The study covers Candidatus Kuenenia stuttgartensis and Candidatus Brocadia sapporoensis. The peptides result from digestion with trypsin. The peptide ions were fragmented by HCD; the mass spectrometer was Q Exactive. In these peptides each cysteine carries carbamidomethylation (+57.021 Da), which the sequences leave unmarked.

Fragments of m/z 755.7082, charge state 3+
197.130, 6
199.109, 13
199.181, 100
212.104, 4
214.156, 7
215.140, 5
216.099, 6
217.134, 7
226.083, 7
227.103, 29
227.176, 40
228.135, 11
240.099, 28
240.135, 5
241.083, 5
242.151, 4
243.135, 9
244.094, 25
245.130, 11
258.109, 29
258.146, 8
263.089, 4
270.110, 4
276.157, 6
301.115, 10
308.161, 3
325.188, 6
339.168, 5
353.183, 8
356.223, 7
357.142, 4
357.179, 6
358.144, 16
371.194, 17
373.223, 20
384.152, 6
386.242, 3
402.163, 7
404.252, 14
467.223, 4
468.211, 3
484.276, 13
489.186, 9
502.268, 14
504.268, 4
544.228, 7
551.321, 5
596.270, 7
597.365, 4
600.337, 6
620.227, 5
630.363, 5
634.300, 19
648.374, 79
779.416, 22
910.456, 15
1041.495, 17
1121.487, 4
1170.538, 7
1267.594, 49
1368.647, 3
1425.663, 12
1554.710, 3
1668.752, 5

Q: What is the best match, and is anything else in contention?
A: IIEQINEGTPEMMMPFKEK 0.99

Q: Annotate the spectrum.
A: 199.109 int(TP); 199.181 a2; 214.156 int(QI-CO); 215.140 int(IE-CO); 216.099 int(NE-CO); 217.134 int(PF-CO); 226.083 int(NE-H2O); 227.103 int(PE); 227.176 b2; 228.135 int(IN); 240.099 int(EQ-H2O); 242.151 int(QI); 243.135 int(IE); 244.094 int(NE); 245.130 int(PF); 258.109 int(EQ); 258.146 y2-H2O; 263.089 int(MM); 276.157 y2; 301.115 int(NEG); 339.168 int(INE-H2O); 353.183 int(IEQ-H2O); 356.223 b3; 357.179 int(INE); 358.144 int(PEM); 371.194 int(IEQ); 373.223 int(PFK); 386.242 y3-H2O; 402.163 int(NEGT); 404.252 y3; 484.276 b4; 489.186 int(PEMM); 502.268 int(PFKE); 504.268 int(MPFK); 551.321 y4; 597.365 b5; 620.227 int(PEMMM); 630.363 y5-H2O; 634.300 y10^2; 648.374 y5; 779.416 y6; 910.456 y7; 1041.495 y8; 1170.538 y9; 1267.594 y10; 1368.647 y11; 1425.663 y12; 1554.710 y13; 1668.752 y14

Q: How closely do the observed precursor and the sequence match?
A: The mass error is +6.0 ppm, as the calculated m/z is 755.7036.